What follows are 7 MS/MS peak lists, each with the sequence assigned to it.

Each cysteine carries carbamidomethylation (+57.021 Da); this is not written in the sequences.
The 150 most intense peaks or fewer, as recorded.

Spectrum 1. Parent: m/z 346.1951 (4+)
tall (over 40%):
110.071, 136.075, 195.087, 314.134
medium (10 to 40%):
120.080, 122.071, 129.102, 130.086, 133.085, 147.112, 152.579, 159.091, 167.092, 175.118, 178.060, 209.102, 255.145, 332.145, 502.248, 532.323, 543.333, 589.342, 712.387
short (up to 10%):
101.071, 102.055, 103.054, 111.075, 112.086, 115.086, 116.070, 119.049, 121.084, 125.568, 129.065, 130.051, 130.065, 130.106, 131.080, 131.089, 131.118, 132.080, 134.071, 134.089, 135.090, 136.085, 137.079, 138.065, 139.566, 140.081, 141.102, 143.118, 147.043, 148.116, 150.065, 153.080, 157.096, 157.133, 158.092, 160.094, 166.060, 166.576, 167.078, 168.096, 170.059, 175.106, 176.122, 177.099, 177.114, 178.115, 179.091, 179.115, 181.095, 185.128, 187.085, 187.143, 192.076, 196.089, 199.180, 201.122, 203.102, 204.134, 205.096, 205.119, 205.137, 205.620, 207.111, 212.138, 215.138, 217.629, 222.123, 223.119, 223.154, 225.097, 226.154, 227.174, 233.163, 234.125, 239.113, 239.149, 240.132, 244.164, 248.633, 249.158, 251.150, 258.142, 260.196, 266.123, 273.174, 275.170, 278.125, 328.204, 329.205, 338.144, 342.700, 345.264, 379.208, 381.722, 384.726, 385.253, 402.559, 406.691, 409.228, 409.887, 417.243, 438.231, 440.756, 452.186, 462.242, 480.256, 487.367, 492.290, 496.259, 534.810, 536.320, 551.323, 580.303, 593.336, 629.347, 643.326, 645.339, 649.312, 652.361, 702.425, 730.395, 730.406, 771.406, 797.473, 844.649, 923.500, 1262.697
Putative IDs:
- TGHALLHTLYQK - probable
Calculated monoisotopic mass: 1380.7514 Da
Order not shown by the fragments: T1-L5, T8-L9
Peak assignments: 147.112 is y1, 275.170 is y2, 438.231 is y3, 652.361 is y5, 480.256 is b5, 593.336 is b6, 730.395 is b7, 129.102 is y1-H2O, 130.086 is y1-NH3, 258.142 is y2-NH3, 771.406 is y6-H2O, 534.810 is y9-H2O²⁺, 1262.697 is y11-H2O, 278.125 is b3-H2O, 139.566 is b3-H2O²⁺, 462.242 is b5-H2O, 712.387 is b7-H2O, 131.080 is a2, 266.123 is GHA internal, 379.208 is GHAL internal, 101.071 is imm(Q), 110.071 is imm(H), 136.075 is imm(Y), 111.075 is imm(H)+i, 131.089 is y1-NH3+i, 137.079 is imm(Y)+i, 148.116 is y1+i

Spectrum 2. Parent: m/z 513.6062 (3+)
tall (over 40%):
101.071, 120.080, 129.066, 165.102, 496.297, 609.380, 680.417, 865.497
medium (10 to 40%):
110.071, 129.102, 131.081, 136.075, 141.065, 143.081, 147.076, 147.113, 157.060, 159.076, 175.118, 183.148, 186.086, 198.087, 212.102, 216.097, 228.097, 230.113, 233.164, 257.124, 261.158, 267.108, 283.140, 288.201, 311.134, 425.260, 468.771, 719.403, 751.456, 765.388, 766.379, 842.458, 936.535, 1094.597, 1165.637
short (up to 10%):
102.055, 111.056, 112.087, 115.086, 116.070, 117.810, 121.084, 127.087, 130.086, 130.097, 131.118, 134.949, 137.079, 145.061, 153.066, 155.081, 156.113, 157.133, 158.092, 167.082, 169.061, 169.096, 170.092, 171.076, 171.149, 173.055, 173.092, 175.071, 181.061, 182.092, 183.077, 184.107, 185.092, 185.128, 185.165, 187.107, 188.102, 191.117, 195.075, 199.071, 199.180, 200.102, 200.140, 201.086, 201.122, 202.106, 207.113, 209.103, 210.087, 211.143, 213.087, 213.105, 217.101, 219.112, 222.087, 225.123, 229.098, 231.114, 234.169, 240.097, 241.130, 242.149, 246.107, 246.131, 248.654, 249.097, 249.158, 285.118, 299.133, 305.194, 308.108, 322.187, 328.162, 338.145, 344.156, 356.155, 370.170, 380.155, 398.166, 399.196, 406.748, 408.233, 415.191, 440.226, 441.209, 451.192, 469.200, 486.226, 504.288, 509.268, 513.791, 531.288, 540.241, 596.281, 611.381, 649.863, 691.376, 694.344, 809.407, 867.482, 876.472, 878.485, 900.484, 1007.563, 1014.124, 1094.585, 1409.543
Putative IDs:
- GASSAASAANAAIAHIR - secure
Calculated monoisotopic mass: 1537.7961 Da
Order not shown by the fragments: G1-A2, S4-A5
Peak assignments: 175.118 is y1, 288.201 is y2, 425.260 is y3, 496.297 is y4, 248.654 is y4²⁺, 609.380 is y5, 305.194 is y5²⁺, 680.417 is y6, 751.456 is y7, 865.497 is y8, 936.535 is y9, 468.771 is y9²⁺, 1007.563 is y10, 504.288 is y10²⁺, 1094.597 is y11, 1165.637 is y12, 129.066 is b2, 216.097 is b3, 158.092 is y1-NH3, 408.233 is y3-NH3, 111.056 is b2-H2O, 198.087 is b3-H2O, 285.118 is b4-H2O, 356.155 is b5-H2O, 101.071 is a2, 188.102 is a3, 115.086 is AA-CO internal, 131.081 is AS-CO internal, 141.065 is AS-H2O internal, 143.081 is AA internal, 147.076 is SS-CO internal, 157.060 is SS-H2O internal, 157.133 is AI-CO internal, 159.076 is AS internal, 175.071 is SS internal, 185.128 is AI internal, 186.086 is AN internal, 209.103 is AH internal, 212.102 is SAA-H2O internal, 228.097 is ASS-H2O internal, 230.113 is SAA internal, 246.107 is ASS internal, 257.124 is AAN internal, 322.187 is IAH internal, 328.162 is AANA internal, 344.156 is SAAN internal, 110.071 is imm(H), 112.087 is imm(R-NH3), 213.105 is SAA-H2O internal+i, 217.101 is b3+i, 229.098 is ASS-H2O internal+i, 231.114 is SAA internal+i

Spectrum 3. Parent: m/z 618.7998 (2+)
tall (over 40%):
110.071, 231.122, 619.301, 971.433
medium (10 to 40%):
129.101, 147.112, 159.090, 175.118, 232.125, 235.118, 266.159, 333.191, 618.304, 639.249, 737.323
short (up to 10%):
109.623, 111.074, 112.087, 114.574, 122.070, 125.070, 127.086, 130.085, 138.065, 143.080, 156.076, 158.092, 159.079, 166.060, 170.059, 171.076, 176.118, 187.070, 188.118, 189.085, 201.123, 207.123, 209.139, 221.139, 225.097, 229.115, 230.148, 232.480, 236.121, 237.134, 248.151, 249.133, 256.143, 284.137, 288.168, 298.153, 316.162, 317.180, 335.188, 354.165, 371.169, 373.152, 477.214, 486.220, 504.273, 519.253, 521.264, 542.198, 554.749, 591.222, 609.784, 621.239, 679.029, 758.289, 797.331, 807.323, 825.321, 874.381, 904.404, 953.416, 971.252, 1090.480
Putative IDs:
- KHPHSMGEWK - secure
Calculated monoisotopic mass: 1235.5870 Da
Order not shown by the fragments: S5-M6, G7-E8
Peak assignments: 147.112 is y1, 333.191 is y2, 519.253 is y4, 737.323 is y6, 874.381 is y7, 971.433 is y8, 486.220 is y8²⁺, 554.749 is y9²⁺, 266.159 is b2, 904.404 is b8, 1090.480 is b9, 129.101 is y1-H2O, 130.085 is y1-NH3, 316.162 is y2-NH3, 953.416 is y8-H2O, 477.214 is y8-H2O²⁺, 248.151 is b2-H2O, 249.133 is b2-NH3, 187.070 is GE internal, 207.123 is HP-CO internal, 225.097 is HS internal, 235.118 is HP internal, 639.249 is PHSMGE internal, 110.071 is imm(H), 159.090 is imm(W), 111.074 is imm(H)+i, 236.121 is HP internal+i

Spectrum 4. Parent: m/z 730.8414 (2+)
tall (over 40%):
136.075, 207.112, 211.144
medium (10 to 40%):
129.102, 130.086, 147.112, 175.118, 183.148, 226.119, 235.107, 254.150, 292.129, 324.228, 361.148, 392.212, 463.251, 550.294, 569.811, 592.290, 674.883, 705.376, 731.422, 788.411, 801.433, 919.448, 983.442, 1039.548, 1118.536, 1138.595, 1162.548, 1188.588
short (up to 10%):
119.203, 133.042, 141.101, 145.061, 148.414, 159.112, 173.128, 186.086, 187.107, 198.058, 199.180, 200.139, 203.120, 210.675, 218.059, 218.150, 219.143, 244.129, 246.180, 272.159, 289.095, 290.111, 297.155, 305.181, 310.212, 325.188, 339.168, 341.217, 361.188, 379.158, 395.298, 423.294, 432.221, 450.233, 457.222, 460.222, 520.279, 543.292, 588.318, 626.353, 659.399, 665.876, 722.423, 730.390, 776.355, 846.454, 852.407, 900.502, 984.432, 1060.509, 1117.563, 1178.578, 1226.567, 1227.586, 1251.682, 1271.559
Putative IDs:
- AYGSVMM[+15.9949]LEASSAK - probable
Calculated monoisotopic mass: 1459.6687 Da
Order not shown by the fragments: A1-Y2
Peak assignments: 147.112 is y1, 218.150 is y2, 305.181 is y3, 392.212 is y4, 463.251 is y5, 592.290 is y6, 705.376 is y7, 852.407 is y8, 983.442 is y9, 1226.567 is y12, 235.107 is b2, 292.129 is b3, 379.158 is b4, 129.102 is y1-H2O, 130.086 is y1-NH3, 200.139 is y2-H2O, 788.411 is y8-CH4SO, 919.448 is y9-CH4SO, 361.148 is b4-H2O, 460.222 is b5-H2O, 207.112 is a2, 226.119 is GSV-H2O internal, 244.129 is GSV internal, 136.075 is imm(Y)

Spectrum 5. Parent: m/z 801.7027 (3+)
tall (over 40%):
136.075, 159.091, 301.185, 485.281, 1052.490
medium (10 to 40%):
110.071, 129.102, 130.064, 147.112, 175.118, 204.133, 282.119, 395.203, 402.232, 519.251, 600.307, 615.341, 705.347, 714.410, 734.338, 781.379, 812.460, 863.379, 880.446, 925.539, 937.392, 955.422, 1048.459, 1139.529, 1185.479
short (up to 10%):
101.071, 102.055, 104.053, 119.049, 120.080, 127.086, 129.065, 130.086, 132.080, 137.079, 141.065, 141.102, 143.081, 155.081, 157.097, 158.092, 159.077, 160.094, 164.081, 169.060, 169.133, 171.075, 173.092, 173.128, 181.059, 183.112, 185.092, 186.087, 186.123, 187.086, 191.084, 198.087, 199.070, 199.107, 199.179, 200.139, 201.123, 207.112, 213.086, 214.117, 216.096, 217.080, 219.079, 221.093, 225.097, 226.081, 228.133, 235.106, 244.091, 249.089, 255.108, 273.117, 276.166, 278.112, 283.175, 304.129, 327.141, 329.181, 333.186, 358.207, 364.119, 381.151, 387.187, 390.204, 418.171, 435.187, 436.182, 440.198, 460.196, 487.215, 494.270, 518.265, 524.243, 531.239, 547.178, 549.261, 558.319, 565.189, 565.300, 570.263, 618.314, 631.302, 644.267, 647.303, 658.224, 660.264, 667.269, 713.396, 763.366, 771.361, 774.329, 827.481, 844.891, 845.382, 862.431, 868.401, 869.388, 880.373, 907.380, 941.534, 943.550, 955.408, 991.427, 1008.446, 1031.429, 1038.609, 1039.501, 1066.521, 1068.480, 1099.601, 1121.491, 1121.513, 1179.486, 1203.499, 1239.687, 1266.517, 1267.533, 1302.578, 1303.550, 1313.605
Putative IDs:
- GSHLVATDVWASMGQESEQNTR - secure
Calculated monoisotopic mass: 2402.0921 Da
Order not shown by the fragments: G1-H3
Peak assignments: 175.118 is y1, 276.166 is y2, 390.204 is y3, 518.265 is y4, 647.303 is y5, 734.338 is y6, 863.379 is y7, 991.427 is y8, 1048.459 is y9, 1179.486 is y10, 1266.517 is y11, 869.388 is y15²⁺, 955.422 is y17²⁺, 282.119 is b3, 395.203 is b4, 494.270 is b5, 565.300 is b6, 781.379 is b8, 880.446 is b9, 1066.521 is b10, 158.092 is y1-NH3, 845.382 is y7-H2O, 487.215 is y8-H2O²⁺, 1031.429 is y9-NH3, 1052.490 is y19-H2O²⁺, 1121.491 is y20-NH3²⁺, 763.366 is b8-H2O, 862.431 is b9-H2O, 387.187 is VATD internal, 101.071 is imm(Q), 102.055 is imm(E), 104.053 is imm(M), 110.071 is imm(H), 159.091 is imm(W), 160.094 is imm(W)+i

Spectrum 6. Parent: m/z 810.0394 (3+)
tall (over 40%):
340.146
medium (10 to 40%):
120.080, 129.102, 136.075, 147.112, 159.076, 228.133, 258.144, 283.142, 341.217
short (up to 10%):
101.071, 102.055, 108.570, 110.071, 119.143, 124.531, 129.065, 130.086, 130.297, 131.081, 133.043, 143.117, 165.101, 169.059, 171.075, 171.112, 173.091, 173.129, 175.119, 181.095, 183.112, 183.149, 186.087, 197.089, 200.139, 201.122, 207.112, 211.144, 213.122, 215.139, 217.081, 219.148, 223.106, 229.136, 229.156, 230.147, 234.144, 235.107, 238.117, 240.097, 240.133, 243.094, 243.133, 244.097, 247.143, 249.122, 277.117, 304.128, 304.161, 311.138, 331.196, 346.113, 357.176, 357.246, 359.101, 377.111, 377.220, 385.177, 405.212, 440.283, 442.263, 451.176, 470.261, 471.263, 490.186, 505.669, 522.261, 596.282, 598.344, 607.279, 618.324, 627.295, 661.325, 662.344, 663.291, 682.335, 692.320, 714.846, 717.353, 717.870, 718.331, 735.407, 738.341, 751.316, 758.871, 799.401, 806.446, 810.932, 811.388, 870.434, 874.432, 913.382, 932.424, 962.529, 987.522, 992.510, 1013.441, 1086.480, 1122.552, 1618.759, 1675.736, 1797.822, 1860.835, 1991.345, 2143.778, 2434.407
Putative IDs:
- TGVFYGQCSELCGVAHSAM[+15.9949]PIK - secure
Calculated monoisotopic mass: 2427.1021 Da
Order not shown by the fragments: T1-G2, G6-Q7, E10-V14, S17-M19, P20-I21
Peak assignments: 147.112 is y1, 357.246 is y3, 662.344 is y6, 799.401 is y7, 870.434 is y8, 714.846 is y13²⁺, 1675.736 is y15, 1860.835 is y17, 159.076 is b2, 258.144 is b3, 405.212 is b4, 913.382 is b8, 129.102 is y1-H2O, 130.086 is y1-NH3, 440.283 is y4-CH4SO, 735.407 is y7-CH4SO, 806.446 is y8-CH4SO, 962.529 is y10-CH4SO, 240.133 is b3-H2O, 607.279 is b6-H2O, 131.081 is a2, 230.147 is a3, 228.133 is GVA internal, 304.161 is GVF internal, 346.113 is GQC internal, 359.101 is CSE-H2O internal, 377.111 is CSE internal, 101.071 is imm(Q), 102.055 is imm(E), 110.071 is imm(H), 120.080 is imm(F), 133.043 is imm(C(cam)), 136.075 is imm(Y), 229.136 is GVA internal+i

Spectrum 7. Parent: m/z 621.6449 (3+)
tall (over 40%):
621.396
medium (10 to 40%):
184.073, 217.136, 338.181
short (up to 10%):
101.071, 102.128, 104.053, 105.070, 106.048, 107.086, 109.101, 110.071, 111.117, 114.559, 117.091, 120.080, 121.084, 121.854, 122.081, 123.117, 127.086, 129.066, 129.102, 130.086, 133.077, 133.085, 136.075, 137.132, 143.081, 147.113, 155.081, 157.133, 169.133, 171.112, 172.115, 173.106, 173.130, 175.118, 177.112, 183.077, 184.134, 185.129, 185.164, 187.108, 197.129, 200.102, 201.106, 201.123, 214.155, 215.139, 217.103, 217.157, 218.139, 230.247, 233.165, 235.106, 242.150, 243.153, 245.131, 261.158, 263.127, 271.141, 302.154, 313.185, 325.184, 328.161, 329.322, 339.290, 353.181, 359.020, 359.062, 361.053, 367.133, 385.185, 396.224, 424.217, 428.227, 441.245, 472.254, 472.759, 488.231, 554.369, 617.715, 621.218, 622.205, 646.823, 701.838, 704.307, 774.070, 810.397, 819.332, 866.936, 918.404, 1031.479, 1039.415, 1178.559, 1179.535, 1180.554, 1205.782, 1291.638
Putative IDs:
- MLGAAQIFIVDHNDYR - secure
Calculated monoisotopic mass: 1861.9145 Da
Order not shown by the fragments: M1-L2, A4-Q6, H12-D14
Peak assignments: 175.118 is y1, 338.181 is y2, 704.307 is y5, 819.332 is y6, 918.404 is y7, 1031.479 is y8, 1178.559 is y9, 1291.638 is y10, 245.131 is b2, 302.154 is b3, 701.838 is y11-NH3²⁺, 217.136 is a2, 129.066 is GA internal, 143.081 is AA internal, 171.112 is LG internal, 200.102 is AQ internal, 214.155 is QI-CO internal, 233.165 is IF-CO internal, 242.150 is QI internal, 261.158 is IF internal, 271.141 is AAQ internal, 313.185 is AQI internal, 328.161 is GAAQ internal, 367.133 is DHN internal, 101.071 is imm(Q), 104.053 is imm(M), 110.071 is imm(H), 120.080 is imm(F), 136.075 is imm(Y), 121.084 is imm(F)+i, 201.106 is AQ internal+i, 218.139 is a2+i, 243.153 is QI internal+i

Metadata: Proteolysis was carried out with trypsin. The instrument in this experiment was Q Exactive. These are deconvoluted peaks, so an ion of higher charge, the precursor included, can appear at its 1+ m/z.